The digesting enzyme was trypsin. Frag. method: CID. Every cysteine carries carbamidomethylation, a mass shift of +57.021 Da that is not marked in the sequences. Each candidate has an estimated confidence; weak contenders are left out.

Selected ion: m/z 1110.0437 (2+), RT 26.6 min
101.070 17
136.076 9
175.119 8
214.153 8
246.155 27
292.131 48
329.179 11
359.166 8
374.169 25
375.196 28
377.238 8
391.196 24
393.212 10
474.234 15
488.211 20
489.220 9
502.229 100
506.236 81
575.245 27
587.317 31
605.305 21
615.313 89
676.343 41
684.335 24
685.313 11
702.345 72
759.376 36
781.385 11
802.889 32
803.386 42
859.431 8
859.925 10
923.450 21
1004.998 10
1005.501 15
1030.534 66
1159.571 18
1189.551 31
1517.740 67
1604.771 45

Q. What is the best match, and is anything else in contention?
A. [Gln->pyro-Glu]-QVYQISPFNEPTGVAVMEAR
P(correct): 99%
Could also be: n/a

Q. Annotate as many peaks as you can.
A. 175.119 = y1, 246.155 = y2, 375.196 = y3, 506.236 = y4, 605.305 = y5, 676.343 = y6, 1030.534 = y10, 1159.571 = y11, 1517.740 = y14, 759.376 = y14 2+, 1604.771 = y15, 802.889 = y15 2+, 859.431 = y16 2+, 923.450 = y17 2+, 1004.998 = y18 2+, 374.169 = b3, 502.229 = b4, 615.313 = b5, 702.345 = b6, 1189.551 = b10, 684.335 = b6-H2O, 685.313 = b6-NH3, 781.385 = b7-H2O, 474.234 = a4, 587.317 = a5, 292.131 = internal-YQ, 329.179 = internal-QIS, 391.196 = internal-VYQ, 488.211 = internal-PFNE, 101.070 = Imm-Q, 136.076 = Imm-Y, 803.386 = y15 2+ isotope, 859.925 = y16 2+ isotope, 1005.501 = y18 2+ isotope

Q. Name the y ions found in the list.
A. y1, y2, y3, y4, y5, y6, y10, y11, y14, y15, y16, y17 and y18.

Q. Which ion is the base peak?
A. The identity of the m/z 502.229 peak is b4: the first 4 residues (QVYQ), charge 1+.